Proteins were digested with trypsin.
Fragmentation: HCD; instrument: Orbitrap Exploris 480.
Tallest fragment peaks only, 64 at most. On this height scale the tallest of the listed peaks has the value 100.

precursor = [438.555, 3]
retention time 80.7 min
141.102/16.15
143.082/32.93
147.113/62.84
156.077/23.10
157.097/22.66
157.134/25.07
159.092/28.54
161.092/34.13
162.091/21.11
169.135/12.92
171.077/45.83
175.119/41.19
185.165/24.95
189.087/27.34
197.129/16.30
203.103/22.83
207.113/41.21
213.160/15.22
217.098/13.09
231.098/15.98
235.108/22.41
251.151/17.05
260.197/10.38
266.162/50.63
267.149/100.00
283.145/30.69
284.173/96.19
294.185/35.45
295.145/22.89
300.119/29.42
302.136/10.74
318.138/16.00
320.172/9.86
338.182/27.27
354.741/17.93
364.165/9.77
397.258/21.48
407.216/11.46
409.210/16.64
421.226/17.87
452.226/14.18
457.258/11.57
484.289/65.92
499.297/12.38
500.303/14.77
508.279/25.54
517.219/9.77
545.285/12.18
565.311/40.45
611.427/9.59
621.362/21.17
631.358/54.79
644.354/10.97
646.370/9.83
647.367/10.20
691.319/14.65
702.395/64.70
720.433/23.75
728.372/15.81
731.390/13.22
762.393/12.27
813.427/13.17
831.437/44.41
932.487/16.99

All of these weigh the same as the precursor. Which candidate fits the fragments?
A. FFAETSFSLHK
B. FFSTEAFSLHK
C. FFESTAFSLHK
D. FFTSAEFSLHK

Which one? B, FFSTEAFSLHK.

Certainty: 99%
Marked peaks: 147.113 [y1], 266.162 [y2-H2O], 267.149 [a2], 284.173 [y2], 295.145 [b2], 302.136 [internal-TEA], 320.172 [internal-SLH-H2O], 338.182 [internal-SLH], 364.165 [b3-H2O], 397.258 [y3], 407.216 [y7-H2O(2+)], 484.289 [y4], 631.358 [y5], 702.395 [y6], 813.427 [y7-H2O], 831.437 [y7], 932.487 [y8]